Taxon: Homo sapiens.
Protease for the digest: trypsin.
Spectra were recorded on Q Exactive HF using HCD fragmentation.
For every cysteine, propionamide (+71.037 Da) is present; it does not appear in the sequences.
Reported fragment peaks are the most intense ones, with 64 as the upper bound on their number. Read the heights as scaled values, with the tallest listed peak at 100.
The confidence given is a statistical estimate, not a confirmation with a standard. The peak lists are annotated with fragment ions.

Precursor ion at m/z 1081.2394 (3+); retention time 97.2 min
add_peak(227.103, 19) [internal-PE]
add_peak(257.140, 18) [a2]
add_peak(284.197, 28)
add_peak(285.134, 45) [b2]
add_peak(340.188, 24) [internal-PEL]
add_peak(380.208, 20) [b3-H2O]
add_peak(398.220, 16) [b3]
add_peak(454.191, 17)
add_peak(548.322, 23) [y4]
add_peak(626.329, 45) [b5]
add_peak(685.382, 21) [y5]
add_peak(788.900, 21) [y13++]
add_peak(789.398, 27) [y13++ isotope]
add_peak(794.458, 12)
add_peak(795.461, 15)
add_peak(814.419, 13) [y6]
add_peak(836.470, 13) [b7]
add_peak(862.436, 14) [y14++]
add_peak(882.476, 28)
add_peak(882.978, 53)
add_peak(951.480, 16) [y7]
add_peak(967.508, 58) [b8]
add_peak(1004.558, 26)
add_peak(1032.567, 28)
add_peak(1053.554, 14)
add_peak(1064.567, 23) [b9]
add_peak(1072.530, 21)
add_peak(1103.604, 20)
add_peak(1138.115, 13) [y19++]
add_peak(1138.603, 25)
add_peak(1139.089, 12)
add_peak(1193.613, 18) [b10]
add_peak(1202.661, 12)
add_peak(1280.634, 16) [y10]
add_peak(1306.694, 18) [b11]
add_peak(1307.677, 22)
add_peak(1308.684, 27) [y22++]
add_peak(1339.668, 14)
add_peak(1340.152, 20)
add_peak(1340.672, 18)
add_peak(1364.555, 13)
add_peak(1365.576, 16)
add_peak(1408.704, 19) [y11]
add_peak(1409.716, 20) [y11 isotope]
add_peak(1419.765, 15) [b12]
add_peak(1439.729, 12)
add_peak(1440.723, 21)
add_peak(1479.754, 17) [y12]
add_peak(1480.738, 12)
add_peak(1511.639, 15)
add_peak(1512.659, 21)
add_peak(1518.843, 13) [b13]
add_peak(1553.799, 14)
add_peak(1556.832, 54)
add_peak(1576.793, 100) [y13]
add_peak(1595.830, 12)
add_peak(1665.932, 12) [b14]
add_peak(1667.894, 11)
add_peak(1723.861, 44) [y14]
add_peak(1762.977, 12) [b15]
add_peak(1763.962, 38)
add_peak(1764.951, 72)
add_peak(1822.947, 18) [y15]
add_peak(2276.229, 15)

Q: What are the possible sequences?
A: {"HFLLDPLMPELLVFPAQTDLHEHPLYR": "very high, 99%"}

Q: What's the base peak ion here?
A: The ion at m/z 1576.793 is y13, corresponding to the last 13 residues (PAQTDLHEHPLYR), charge 1+.

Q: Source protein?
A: 28S rRNA (cytosine-C(5))-methyltransferase (NSUN5, Q96P11), residues 178 to 204.